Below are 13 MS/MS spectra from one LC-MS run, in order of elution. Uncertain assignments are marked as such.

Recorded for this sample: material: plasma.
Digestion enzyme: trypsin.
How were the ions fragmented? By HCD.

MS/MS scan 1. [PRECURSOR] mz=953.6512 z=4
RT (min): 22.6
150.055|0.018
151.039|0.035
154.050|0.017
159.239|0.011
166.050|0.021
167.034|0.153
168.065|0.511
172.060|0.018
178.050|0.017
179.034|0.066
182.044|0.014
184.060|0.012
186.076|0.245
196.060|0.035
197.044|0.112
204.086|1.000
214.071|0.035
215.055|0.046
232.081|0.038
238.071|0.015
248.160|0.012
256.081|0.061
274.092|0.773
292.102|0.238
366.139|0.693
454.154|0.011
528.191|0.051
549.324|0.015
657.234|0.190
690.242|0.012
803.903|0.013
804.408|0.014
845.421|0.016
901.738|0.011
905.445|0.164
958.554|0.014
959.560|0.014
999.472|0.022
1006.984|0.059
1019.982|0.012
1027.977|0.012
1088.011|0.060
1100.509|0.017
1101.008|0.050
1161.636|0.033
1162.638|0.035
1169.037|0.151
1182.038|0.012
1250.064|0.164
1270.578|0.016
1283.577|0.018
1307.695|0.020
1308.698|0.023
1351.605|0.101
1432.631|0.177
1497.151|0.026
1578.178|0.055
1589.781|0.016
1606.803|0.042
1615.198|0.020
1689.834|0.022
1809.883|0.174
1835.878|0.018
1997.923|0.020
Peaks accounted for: -
Possible sequences: no peptide assigned
Observed mass: 3810.576 Da

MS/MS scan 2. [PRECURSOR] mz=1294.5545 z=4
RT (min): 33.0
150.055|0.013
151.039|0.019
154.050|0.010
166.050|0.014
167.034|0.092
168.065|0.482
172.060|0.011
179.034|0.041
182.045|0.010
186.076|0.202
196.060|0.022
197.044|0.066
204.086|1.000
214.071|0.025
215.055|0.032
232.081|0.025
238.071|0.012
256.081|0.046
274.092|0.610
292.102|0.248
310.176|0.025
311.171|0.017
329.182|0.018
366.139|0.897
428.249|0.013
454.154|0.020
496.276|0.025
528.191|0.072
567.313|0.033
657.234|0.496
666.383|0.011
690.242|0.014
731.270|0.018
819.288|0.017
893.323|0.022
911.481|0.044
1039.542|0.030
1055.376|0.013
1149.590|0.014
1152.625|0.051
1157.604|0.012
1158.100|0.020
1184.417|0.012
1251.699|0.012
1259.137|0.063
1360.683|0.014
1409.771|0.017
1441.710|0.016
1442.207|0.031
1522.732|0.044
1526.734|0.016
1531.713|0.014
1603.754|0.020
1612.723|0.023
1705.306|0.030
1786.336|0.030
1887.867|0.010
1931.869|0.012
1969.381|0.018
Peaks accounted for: 310.176 is y2 +YK | 496.276 is y4 +SV | 567.313 is y5 +A | 666.383 is y6 +V | 911.481 is y9 +GST | 1039.542 is y10 +Q | 1152.625 is y11 +L | 1251.699 is y12 +V | 1409.771 is y14 +GT | 329.182 is b3 +VTQ | 428.249 is b4 +V | 311.171 is b3-18 | 168.065 is ox HexNAc-2H2O | 186.076 is ox HexNAc-H2O | 204.086 is ox HexNAc | 274.092 is ox NeuAc-H2O | 292.102 is ox NeuAc | 366.139 is ox HexHexNAc | 528.191 is ox Hex2HexNAc | 657.234 is ox HexHexNAcNeuAc | 1157.604 is Y0^2 | 1259.137 is Y1^2 | 1360.683 is Y2^2 | 1441.710 is Y3^2 | 1522.732 is Y4^2 | 1603.754 is Y5^2 | 1158.100 is Y0^2 13C | 1442.207 is Y3^2 13C
Possible sequences: {"VTQVYAEN(HexNAc5Hex6NeuAc3)GTVLQGSTVASVYK": 0.90}
Chemical formula: C211H340N34O114
Calculated monoisotopic mass: 5174.1853 Da
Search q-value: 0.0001
Observed mass: 5174.189 Da

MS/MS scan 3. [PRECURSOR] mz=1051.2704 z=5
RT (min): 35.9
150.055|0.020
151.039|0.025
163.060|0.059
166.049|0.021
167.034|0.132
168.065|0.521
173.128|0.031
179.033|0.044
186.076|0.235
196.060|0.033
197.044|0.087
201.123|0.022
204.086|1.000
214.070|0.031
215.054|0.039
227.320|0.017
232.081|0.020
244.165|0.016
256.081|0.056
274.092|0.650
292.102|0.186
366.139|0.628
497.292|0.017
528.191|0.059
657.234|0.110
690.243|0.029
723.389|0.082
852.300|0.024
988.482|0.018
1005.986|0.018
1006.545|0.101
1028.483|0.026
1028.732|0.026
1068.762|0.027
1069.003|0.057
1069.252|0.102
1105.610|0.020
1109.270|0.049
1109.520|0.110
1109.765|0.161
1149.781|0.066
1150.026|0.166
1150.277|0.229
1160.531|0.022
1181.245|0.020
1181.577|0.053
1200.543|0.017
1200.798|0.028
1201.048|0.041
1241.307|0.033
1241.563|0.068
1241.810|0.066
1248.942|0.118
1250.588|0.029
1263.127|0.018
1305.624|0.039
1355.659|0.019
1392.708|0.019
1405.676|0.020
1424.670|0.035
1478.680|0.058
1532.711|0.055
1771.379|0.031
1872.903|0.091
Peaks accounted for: 497.292 is y4 | 723.389 is y6 +PE | 1006.545 is y9 +PSV | 1105.610 is y10 +V | 1392.708 is y13 +GTE | 1305.624 is y24^2 | 1405.676 is y26^2 +TV | 201.123 is b2 +SL | 173.128 is a2 | 168.065 is ox HexNAc-2H2O | 186.076 is ox HexNAc-H2O | 204.086 is ox HexNAc | 274.092 is ox NeuAc-H2O | 292.102 is ox NeuAc | 366.139 is ox HexHexNAc | 528.191 is ox Hex2HexNAc | 657.234 is ox HexHexNAcNeuAc | 1068.762 is Y4^4 | 1109.270 is Y5^4 | 1181.245 is Y0^3 | 1248.942 is Y1^3 | 1424.670 is Y4^3 | 1478.680 is Y5^3 | 1771.379 is Y0^2 | 1872.903 is Y1^2 | 1109.520 is Y5^4 13C | 1109.765 is Y5^4 13C2 | 1181.577 is Y0^3 13C
Possible sequences: {"SLGNVN(HexNAc3Hex5NeuAc1)FTVSAEALESQELC(cam)GTEVPSVPEHGRK": 0.90}
Chemical formula: C215H347N47O102S
Calculated monoisotopic mass: 5251.3131 Da
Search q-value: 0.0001
Observed mass: 5251.316 Da

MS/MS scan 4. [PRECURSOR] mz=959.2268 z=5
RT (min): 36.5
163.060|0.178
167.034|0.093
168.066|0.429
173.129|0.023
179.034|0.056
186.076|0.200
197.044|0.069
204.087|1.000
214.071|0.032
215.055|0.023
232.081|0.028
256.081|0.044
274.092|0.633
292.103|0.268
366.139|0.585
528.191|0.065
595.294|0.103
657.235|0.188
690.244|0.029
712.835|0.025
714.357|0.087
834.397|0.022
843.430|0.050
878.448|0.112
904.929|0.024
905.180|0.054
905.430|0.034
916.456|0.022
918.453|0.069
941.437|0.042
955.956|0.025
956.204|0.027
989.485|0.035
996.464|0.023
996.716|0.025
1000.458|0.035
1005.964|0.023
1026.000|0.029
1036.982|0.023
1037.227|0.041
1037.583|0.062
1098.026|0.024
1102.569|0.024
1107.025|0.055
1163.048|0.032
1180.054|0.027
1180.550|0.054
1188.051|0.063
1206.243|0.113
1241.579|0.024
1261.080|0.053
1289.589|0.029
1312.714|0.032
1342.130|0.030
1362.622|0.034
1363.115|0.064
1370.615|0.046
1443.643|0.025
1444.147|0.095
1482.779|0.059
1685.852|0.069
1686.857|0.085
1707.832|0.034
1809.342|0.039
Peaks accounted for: -
Possible sequences: no peptide assigned
Observed mass: 4791.098 Da

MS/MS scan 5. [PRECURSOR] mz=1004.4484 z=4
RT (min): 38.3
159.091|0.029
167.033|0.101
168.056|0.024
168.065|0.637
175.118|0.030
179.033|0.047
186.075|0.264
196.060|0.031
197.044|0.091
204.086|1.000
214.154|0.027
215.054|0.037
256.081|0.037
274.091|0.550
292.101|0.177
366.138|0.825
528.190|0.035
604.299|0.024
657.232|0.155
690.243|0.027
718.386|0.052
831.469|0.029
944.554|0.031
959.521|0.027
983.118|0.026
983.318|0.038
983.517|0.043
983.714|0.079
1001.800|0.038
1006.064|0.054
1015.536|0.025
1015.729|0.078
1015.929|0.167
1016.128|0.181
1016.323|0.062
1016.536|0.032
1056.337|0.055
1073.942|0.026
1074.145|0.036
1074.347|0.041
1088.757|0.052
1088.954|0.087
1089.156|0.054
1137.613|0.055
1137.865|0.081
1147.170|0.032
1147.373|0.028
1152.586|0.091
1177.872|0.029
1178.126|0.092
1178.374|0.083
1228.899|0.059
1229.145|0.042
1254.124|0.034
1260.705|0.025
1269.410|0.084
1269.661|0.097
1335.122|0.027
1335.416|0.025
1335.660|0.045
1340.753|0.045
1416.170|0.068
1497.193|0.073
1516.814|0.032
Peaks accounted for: -
Possible sequences: unknown
Observed mass: 4013.764 Da

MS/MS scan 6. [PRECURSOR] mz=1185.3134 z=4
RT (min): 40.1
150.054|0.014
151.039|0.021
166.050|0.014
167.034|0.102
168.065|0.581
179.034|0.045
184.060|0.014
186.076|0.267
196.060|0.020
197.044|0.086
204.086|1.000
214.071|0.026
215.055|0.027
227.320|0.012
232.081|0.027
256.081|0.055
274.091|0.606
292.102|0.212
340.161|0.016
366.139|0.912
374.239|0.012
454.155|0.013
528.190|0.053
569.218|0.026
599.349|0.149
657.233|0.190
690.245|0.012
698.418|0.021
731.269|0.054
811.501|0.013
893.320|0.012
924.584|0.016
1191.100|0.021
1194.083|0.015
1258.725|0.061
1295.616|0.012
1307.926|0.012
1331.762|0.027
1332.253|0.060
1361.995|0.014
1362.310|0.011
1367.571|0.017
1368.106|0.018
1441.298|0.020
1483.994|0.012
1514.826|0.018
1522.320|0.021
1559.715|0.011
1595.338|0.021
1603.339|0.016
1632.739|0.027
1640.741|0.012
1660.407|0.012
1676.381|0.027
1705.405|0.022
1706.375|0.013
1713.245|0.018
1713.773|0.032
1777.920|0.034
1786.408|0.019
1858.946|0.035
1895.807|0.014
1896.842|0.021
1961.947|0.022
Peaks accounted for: 374.239 is y3 +NLK | 599.349 is y5 +PQ | 698.418 is y6 +V | 811.501 is y7 +L | 924.584 is y8 +I | 168.065 is ox HexNAc-2H2O | 186.076 is ox HexNAc-H2O | 204.086 is ox HexNAc | 274.091 is ox NeuAc-H2O | 292.102 is ox NeuAc | 366.139 is ox HexHexNAc | 528.190 is ox Hex2HexNAc | 657.233 is ox HexHexNAcNeuAc | 1258.725 is Y1^2 | 1331.762 is Y1+Fuc^2 | 1441.298 is Y3^2 | 1522.320 is Y4^2 | 1603.339 is Y5^2 | 340.161 is PQN internal | 1332.253 is Y1+Fuc^2 13C
Possible sequences: {"VGQLQLSHN(HexNAc5Hex6Fuc1NeuAc1)LSLVILVPQNLK": 0.90}
Chemical formula: C198H333N35O96
Calculated monoisotopic mass: 4737.2251 Da
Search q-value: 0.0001
Observed mass: 4737.224 Da

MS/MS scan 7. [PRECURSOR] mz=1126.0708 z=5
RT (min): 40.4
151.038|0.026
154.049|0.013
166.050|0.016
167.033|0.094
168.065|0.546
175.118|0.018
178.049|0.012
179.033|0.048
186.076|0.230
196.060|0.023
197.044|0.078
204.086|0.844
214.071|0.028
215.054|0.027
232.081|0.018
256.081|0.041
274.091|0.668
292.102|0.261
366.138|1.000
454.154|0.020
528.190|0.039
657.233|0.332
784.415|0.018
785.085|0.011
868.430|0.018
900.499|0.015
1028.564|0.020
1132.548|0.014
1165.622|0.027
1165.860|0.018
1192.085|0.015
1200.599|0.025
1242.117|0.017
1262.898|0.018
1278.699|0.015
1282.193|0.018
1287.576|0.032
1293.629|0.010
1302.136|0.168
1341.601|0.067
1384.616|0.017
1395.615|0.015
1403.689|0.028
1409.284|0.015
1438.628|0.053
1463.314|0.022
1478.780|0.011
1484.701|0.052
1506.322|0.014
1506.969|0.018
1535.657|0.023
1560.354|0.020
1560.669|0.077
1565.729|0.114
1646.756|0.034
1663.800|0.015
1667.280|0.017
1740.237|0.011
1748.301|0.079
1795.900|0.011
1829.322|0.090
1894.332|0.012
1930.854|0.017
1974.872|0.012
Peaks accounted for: 175.118 is y1 +R | 900.499 is y7 | 1028.564 is y8 +Q | 1165.622 is y9 +H | 1278.699 is y10 +I | 1478.780 is y12 +AE | 1795.900 is y15 +TSE | 168.065 is ox HexNAc-2H2O | 186.076 is ox HexNAc-H2O | 204.086 is ox HexNAc | 274.091 is ox NeuAc-H2O | 292.102 is ox NeuAc | 366.138 is ox HexHexNAc | 528.190 is ox Hex2HexNAc | 657.233 is ox HexHexNAcNeuAc | 868.430 is Y1^3 | 1200.599 is Y0^2 | 1302.136 is Y1^2 | 1403.689 is Y2^2 | 1484.701 is Y3^2 | 1565.729 is Y4^2 | 1646.756 is Y5^2
Possible sequences: {"FN(HexNAc6Hex7NeuAc3)LTETSEAEIHQSFQHLLR": 0.90}
Chemical formula: C229H361N39O123
Calculated monoisotopic mass: 5625.3192 Da
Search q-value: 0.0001
Observed mass: 5625.318 Da

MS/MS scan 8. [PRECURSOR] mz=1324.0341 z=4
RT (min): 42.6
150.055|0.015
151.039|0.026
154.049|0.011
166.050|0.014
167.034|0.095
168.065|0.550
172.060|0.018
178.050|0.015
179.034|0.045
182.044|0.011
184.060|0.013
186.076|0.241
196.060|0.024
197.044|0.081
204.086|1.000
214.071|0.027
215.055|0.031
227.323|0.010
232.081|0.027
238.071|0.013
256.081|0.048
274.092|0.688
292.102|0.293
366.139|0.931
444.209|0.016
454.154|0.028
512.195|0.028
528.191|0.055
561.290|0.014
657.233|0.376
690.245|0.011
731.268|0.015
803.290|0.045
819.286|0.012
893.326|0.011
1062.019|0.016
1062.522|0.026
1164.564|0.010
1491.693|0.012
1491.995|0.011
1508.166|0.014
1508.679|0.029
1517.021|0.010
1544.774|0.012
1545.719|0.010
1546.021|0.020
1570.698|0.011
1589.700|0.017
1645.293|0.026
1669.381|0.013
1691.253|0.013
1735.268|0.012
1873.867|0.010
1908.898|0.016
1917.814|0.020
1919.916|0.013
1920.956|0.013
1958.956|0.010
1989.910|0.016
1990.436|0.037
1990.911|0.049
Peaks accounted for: -
Possible sequences: no peptide assigned
Observed mass: 5292.107 Da

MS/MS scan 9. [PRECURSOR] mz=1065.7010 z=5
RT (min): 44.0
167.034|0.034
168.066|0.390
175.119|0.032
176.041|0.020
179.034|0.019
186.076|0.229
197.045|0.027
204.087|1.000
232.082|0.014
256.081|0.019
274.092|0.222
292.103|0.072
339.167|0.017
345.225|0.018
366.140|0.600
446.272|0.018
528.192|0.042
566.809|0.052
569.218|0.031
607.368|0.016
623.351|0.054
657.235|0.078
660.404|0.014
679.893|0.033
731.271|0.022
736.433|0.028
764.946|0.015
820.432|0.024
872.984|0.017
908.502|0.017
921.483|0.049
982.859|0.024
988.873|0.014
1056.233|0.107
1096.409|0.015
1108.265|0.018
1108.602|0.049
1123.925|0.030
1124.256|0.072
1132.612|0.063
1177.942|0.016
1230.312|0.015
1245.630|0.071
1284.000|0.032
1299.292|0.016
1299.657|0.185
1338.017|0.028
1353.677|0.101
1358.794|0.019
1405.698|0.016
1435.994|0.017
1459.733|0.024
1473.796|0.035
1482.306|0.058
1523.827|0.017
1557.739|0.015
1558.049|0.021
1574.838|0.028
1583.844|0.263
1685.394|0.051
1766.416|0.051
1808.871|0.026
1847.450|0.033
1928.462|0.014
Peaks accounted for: 175.119 is y1 +R | 345.225 is y3 +GL | 446.272 is y4 +T | 660.404 is y6 +TL | 820.432 is y7 +C(cam) | 921.483 is y8 +T | 607.368 is b5 | 1132.612 is b10 | 566.809 is b10^2 | 623.351 is b11^2 +L | 679.893 is b12^2 +L | 736.433 is b13^2 +L | 764.946 is b14^2 +G | 872.984 is b16^2 +SE | 908.502 is b17^2 +A | 168.066 is ox HexNAc-2H2O | 186.076 is ox HexNAc-H2O | 204.087 is ox HexNAc | 274.092 is ox NeuAc-H2O | 292.103 is ox NeuAc | 366.140 is ox HexHexNAc | 528.192 is ox Hex2HexNAc | 657.235 is ox HexHexNAcNeuAc | 1056.233 is Y1^3 | 1123.925 is Y2^3 | 1177.942 is Y3^3 | 1482.306 is Y0^2 | 1583.844 is Y1^2 | 1685.394 is Y2^2 | 1766.416 is Y3^2 | 1847.450 is Y4^2 | 1928.462 is Y5^2 | 1124.256 is Y2^3 13C
Possible sequences: {"LSLHRPALEDLLLGSEAN(HexNAc7Hex4NeuAc1)LTC(cam)TLTGLR": 0.90}
Chemical formula: C219H367N45O104S
Calculated monoisotopic mass: 5323.4533 Da
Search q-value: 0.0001
Observed mass: 5323.469 Da

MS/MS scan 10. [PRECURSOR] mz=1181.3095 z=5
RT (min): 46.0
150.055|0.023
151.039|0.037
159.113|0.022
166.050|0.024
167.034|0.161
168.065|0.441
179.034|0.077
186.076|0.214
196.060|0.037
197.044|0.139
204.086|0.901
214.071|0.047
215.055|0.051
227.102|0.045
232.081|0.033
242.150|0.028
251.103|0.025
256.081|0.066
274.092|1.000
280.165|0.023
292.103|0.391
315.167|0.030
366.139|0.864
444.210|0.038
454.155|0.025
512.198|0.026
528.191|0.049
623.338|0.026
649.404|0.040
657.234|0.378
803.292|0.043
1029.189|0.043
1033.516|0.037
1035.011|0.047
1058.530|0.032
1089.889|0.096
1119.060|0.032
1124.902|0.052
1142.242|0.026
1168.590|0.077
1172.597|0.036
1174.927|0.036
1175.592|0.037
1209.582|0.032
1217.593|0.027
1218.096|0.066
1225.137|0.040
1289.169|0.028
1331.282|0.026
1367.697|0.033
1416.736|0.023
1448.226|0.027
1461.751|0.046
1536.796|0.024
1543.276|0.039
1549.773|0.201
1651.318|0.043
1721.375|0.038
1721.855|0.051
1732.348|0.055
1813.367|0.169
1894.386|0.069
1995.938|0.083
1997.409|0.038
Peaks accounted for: -
Possible sequences: not identified
Observed mass: 5901.511 Da

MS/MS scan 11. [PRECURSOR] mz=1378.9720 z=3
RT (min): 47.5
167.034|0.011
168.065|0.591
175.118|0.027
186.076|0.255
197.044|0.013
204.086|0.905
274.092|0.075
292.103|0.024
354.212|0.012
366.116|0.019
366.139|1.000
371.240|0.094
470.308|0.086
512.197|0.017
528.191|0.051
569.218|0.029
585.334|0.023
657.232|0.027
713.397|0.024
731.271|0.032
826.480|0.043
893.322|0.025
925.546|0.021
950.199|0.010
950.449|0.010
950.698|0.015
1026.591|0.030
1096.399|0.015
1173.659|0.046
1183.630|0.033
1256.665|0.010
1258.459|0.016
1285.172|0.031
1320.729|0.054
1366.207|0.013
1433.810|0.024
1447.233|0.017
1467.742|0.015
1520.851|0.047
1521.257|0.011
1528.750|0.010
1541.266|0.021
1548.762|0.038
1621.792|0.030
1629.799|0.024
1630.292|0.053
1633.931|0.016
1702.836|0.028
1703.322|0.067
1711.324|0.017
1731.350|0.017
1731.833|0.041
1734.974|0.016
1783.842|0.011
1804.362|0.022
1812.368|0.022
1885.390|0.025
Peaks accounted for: 175.118 is y1 +R | 371.240 is y3 +PV | 470.308 is y4 +V | 585.334 is y5 +D | 713.397 is y6 +Q | 826.480 is y7 +L | 925.546 is y8 +V | 1026.591 is y9 +T | 1173.659 is y10 +F | 1320.729 is y11 +F | 1433.810 is y12 +L | 1520.851 is y13 +S | 1633.931 is y14 +L | 1734.974 is y15 +T | 354.212 is y3-17 | 168.065 is ox HexNAc-2H2O | 186.076 is ox HexNAc-H2O | 204.086 is ox HexNAc | 366.139 is ox HexHexNAc | 512.197 is ox HexHexNAcFuc | 528.191 is ox Hex2HexNAc | 1183.630 is Y1^2 | 1256.665 is Y1+Fuc^2 | 1285.172 is Y2^2 | 1366.207 is Y3^2 | 1447.233 is Y4^2
Possible sequences: {"VSNQTLSLFFTVLQDVPVR carrying about 1972 Da of N-glycan of unsettled composition": 0.90}
Observed mass: 4133.894 Da

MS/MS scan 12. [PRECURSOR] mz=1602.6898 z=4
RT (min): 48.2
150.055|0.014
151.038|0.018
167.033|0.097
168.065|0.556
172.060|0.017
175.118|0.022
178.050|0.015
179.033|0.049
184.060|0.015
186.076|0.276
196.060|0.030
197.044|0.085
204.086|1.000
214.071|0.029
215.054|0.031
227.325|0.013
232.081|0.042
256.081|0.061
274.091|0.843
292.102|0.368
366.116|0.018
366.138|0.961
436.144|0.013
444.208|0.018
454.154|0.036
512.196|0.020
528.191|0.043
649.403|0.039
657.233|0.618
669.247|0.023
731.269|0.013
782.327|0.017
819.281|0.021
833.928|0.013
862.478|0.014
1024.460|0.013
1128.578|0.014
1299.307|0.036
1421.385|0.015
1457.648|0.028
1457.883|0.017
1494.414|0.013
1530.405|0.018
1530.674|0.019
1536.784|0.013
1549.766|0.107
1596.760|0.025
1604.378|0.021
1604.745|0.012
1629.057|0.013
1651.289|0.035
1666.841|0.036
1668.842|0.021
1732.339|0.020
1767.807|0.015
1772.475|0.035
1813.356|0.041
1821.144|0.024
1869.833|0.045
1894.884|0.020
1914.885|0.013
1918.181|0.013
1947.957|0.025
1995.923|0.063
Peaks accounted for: -
Possible sequences: none found
Observed mass: 6406.730 Da

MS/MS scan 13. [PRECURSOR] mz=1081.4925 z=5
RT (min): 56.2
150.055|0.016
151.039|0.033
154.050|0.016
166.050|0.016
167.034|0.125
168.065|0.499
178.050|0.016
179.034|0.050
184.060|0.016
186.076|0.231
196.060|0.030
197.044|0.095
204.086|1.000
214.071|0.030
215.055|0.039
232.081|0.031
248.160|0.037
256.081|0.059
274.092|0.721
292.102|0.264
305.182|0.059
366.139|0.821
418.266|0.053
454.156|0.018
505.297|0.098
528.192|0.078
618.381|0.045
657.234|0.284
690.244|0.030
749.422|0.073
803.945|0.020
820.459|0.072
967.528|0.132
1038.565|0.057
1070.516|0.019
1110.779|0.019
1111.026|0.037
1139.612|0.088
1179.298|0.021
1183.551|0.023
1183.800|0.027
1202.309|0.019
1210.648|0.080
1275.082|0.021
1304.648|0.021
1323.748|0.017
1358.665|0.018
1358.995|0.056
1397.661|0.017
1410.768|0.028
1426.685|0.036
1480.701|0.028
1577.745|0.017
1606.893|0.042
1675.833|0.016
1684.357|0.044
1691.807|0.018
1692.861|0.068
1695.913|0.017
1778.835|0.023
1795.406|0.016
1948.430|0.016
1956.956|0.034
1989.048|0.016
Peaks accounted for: 248.160 is y2 +TK | 305.182 is y3 +G | 418.266 is y4 +L | 505.297 is y5 +S | 618.381 is y6 +L | 749.422 is y7 +M | 820.459 is y8 +A | 967.528 is y9 +F | 1038.565 is y10 +A | 1139.612 is y11 +T | 1210.648 is y12 +A | 1410.768 is y14 +SI | 1606.893 is y16 +PV | 803.945 is y16^2 | 168.065 is ox HexNAc-2H2O | 186.076 is ox HexNAc-H2O | 204.086 is ox HexNAc | 274.092 is ox NeuAc-H2O | 292.102 is ox NeuAc | 366.139 is ox HexHexNAc | 528.192 is ox Hex2HexNAc | 657.234 is ox HexHexNAcNeuAc | 1304.648 is Y4^3 | 1358.665 is Y5^3 | 1692.861 is Y1^2 | 1358.995 is Y5^3 13C
Possible sequences: {"QLAHQSNSTNIFFSPVSIATAFAMLSLGTK carrying about 2222 Da of N-glycan of unsettled composition": 0.90}
Observed mass: 5402.426 Da